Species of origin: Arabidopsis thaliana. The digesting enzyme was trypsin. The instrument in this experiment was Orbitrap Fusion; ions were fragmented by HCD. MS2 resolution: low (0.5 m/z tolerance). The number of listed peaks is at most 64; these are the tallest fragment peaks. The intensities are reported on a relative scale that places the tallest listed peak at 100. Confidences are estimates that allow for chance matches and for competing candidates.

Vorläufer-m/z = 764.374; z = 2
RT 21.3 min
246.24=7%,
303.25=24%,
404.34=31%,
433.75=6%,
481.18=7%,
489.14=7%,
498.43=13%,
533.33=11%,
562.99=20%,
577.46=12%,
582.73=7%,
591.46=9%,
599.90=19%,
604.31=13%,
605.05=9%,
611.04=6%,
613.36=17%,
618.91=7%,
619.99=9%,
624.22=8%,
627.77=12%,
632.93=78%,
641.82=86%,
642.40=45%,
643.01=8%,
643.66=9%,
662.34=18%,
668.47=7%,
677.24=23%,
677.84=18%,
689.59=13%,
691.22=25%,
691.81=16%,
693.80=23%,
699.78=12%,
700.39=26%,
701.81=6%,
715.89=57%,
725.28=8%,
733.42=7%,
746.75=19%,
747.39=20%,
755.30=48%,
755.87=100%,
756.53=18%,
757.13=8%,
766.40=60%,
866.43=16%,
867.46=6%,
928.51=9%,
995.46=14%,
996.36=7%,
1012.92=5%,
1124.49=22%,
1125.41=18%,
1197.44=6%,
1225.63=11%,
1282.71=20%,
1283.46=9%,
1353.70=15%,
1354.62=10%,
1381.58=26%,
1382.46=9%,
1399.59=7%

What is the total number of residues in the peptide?
13 amino acid residues.

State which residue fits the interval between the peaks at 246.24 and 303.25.
A gap of 57.01 fits glycine (G), residue mass 57.02.

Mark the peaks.
y2 +VK = 246.24, y3 +G = 303.25, y4 +T = 404.34, y5 +E = 533.33, y6 +E = 662.34, y8 +HE = 928.51, y12++ = 699.78, b7 = 866.43, b7++ = 433.75, b8 +E = 995.46, b8++ = 498.43, b9 +E = 1124.49, b9++ = 562.99, b10 +T = 1225.63, b10++ = 613.36, b11 +G = 1282.71, b11++ = 641.82, b12 +V = 1381.58, b11-H2O++ = 632.93, prec-H2O++ = 755.30, b7 M+1 = 867.46, b8 M+1 = 996.36, b9 M+1 = 1125.41, b12 M+1 = 1382.46

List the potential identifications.
1. ENSLRHEEETGVK, almost certain, 99%

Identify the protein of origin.
(thale cress) hypothetical protein (At4g39150, A0A384LIF6), residues 322 to 334.